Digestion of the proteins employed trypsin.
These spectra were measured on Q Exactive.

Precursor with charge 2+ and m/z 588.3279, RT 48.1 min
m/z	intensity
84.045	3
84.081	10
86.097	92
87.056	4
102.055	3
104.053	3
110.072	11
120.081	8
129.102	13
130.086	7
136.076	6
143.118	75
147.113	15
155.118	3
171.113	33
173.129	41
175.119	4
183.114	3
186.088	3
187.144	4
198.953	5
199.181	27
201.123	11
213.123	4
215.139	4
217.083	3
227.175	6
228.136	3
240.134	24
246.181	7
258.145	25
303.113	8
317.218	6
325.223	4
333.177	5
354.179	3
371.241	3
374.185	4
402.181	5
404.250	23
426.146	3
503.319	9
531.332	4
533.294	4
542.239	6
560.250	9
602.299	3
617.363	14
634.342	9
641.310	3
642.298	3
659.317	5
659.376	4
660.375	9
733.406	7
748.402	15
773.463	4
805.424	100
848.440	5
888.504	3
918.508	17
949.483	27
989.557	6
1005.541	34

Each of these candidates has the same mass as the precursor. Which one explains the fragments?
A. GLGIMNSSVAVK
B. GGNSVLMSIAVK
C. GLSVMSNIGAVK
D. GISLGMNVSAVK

Choice D, GISLGMNVSAVK.

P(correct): 99%
Interpreted peaks: 84.081 -> Imm-K-NH3, 86.097 -> Imm-L/I, 87.056 -> Imm-N, 104.053 -> Imm-M, 129.102 -> y(1)-H2O, 130.086 -> y(1)-NH3, 143.118 -> a(2), 147.113 -> y(1), 171.113 -> b(2), 173.129 -> internal IS-CO, 183.114 -> internal IS-H2O, 201.123 -> internal IS, 240.134 -> b(3)-H2O, 246.181 -> y(2), 258.145 -> b(3), 303.113 -> internal GMN, 317.218 -> y(3), 402.181 -> internal GMNV, 404.250 -> y(4), 503.319 -> y(5), 617.363 -> y(6), 748.402 -> y(7), 805.424 -> y(8), 918.508 -> y(9), 1005.541 -> y(10)